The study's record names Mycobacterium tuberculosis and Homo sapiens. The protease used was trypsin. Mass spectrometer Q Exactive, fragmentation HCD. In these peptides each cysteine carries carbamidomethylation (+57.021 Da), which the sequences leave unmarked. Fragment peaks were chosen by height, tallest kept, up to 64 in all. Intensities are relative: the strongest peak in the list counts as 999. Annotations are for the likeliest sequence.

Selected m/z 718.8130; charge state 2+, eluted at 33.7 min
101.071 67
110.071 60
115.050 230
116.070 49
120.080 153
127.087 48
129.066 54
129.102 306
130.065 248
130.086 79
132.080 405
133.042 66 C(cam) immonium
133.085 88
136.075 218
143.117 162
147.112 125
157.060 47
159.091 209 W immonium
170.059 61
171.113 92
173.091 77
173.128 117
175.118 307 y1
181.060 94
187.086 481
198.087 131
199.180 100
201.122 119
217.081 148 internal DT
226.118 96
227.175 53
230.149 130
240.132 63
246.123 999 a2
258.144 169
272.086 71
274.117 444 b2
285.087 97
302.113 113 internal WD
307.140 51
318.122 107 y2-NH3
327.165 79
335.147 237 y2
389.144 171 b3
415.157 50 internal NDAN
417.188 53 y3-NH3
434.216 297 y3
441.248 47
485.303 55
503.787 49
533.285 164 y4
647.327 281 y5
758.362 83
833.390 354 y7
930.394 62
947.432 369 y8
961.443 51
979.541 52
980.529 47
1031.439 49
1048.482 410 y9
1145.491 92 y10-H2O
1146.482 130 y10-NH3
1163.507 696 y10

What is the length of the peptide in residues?
The peptide is 12 residues long.

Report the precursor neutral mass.
1435.611 Da = 2 × (m/z − 1.00728).

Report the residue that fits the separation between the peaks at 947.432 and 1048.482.
gap=101.050; residue=threonine (T); residue mass=101.048

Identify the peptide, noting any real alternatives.
SWDTNDANVVCR [secure, 99%]

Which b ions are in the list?
b2 and b3.